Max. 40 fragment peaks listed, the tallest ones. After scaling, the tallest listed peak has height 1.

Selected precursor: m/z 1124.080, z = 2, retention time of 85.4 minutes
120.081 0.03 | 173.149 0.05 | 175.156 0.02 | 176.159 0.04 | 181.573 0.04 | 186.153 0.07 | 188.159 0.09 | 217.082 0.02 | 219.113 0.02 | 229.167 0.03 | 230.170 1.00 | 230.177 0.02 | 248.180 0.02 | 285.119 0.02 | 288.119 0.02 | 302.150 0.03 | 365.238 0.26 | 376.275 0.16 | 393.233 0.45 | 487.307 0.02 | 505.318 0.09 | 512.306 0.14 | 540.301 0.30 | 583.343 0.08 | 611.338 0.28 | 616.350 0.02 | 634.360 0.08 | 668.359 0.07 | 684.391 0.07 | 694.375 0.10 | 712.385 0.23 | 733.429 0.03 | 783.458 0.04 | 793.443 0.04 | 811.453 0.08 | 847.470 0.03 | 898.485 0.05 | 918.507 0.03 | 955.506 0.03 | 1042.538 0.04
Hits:
1. [TMT6plex]-YFATVSGSASEANVEEK[TMT6plex] 99%
Elemental formula: C93[13C]8H157N21[15N]2O34
Theoretical neutral mass: 2246.1472 Da
Protein match: Unconventional myosin-Va (Myo5a, Q99104)
Position in protein: 179-195
Neutral mass: 2246.145 Da
Stretches of unproven order: A9-E11
Matched peaks:
m/z 120.081: immonium F
m/z 217.082: int SE
m/z 219.113: int FA
m/z 230.170: whole tag
m/z 288.119: int ASE
m/z 365.238: a1
m/z 376.275: y1
m/z 393.233: b1
m/z 487.307: y2-H2O
m/z 505.318: y2
m/z 512.306: a2
m/z 540.301: b2
m/z 583.343: a3
m/z 611.338: b3
m/z 616.350: y3-H2O
m/z 634.360: y3
m/z 684.391: a4
m/z 694.375: b4-H2O
m/z 712.385: b4
m/z 733.429: y4
m/z 783.458: a5
m/z 793.443: b5-H2O
m/z 811.453: b5
m/z 847.470: y5
m/z 898.485: b6
m/z 918.507: y6
m/z 955.506: b7
m/z 1042.538: b8

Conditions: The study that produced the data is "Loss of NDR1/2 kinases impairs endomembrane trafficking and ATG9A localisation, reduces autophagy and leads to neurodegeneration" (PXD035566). organism=Mus musculus. For digestion, trypsin was used. Acquisition details: instrument Orbitrap Eclipse, fragmentation HCD.